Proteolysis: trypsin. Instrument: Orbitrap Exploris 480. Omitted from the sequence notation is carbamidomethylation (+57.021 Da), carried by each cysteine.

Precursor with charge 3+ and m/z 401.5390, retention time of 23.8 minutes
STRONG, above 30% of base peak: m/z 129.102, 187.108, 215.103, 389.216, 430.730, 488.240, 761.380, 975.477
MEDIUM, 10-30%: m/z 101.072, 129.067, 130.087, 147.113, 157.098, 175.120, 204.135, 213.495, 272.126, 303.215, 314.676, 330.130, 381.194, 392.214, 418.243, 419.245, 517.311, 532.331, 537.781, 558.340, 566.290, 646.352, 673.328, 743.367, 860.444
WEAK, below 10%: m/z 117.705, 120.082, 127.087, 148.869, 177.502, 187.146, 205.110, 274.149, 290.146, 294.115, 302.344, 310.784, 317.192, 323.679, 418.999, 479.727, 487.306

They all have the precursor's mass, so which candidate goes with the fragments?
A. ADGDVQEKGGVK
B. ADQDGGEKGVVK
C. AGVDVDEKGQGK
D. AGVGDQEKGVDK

C, sequence AGVDVDEKGQGK.

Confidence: near certain
Ion assignments: y_1-H2O 129.102; y_2-NH3 187.108; y_7 761.380; y_9²⁺ 488.240; int. VD 215.103; y_4 389.216; y_9 975.477; y_8²⁺ 430.730; int. GVD 272.126; y_6 646.352; y_5 517.311; int. GV 157.098; b_2 129.067; y_11²⁺ 566.290; y_6-H2O²⁺ 314.676; y_1 147.113; y_8 860.444; y_2 204.135; y_7²⁺ 381.194; y_7-H2O 743.367; y_1-NH3 130.087; y_10²⁺ 537.781; a_2 101.072; int. DVD 330.130; y_9-NH3²⁺ 479.727; y_6²⁺ 323.679